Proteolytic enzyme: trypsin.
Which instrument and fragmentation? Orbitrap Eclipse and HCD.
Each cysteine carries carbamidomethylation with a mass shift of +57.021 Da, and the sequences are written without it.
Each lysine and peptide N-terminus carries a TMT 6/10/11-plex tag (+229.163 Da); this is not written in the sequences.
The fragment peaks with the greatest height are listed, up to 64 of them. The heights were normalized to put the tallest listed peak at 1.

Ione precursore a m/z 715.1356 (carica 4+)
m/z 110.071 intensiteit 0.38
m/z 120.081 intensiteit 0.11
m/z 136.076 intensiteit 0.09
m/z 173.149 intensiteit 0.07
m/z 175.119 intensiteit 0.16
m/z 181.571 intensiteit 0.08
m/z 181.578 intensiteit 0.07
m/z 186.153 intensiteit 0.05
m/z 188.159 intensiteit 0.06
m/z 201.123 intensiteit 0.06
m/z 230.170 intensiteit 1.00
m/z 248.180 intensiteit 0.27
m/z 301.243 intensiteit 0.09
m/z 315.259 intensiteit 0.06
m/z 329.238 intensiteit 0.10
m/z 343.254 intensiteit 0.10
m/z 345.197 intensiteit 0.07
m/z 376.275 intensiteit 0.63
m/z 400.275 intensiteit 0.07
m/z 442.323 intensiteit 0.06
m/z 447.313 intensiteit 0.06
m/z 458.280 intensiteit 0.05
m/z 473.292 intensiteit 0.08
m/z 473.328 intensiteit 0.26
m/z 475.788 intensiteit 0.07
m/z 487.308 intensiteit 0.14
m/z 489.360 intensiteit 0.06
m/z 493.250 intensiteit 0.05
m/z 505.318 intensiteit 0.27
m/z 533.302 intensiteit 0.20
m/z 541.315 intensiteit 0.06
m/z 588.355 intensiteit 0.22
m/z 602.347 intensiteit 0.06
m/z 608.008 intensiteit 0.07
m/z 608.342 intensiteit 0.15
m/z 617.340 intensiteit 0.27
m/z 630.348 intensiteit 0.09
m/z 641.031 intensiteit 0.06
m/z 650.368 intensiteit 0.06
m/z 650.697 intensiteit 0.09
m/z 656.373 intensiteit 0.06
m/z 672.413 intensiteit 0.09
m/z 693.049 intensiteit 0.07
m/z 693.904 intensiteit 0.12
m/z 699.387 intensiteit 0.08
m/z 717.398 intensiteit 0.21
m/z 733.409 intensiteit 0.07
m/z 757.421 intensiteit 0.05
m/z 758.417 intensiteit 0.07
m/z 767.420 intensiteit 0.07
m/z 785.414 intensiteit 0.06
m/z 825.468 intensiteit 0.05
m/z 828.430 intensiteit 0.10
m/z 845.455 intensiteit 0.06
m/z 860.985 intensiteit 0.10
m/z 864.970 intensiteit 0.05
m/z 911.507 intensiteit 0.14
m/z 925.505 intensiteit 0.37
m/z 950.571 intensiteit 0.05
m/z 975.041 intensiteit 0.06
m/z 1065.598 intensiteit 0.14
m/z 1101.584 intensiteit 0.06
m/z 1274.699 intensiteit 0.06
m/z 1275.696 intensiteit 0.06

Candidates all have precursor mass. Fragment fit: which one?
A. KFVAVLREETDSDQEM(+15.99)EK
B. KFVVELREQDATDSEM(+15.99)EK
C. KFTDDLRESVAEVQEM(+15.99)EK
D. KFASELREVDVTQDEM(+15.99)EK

Answer: C
Matches (b and y ions) = 5 for A, 4 for B, 13 for C and 3 for D.

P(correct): 99%
Ions assigned:
376.275 y1
505.318 y2
950.571 b4
475.788 b4++
1065.598 b5
533.302 b5++
825.468 b10++
860.985 b11++
925.505 b12++
617.340 b12+++
975.041 b13++
650.368 b13+++
693.049 b14+++
487.308 y2-H2O
588.355 y3-CH4SO
717.398 y4-CH4SO
845.455 y5-CH4SO
767.420 b9-NH3++
120.081 Imm-F
230.170 whole tag
650.697 b13+++ iso1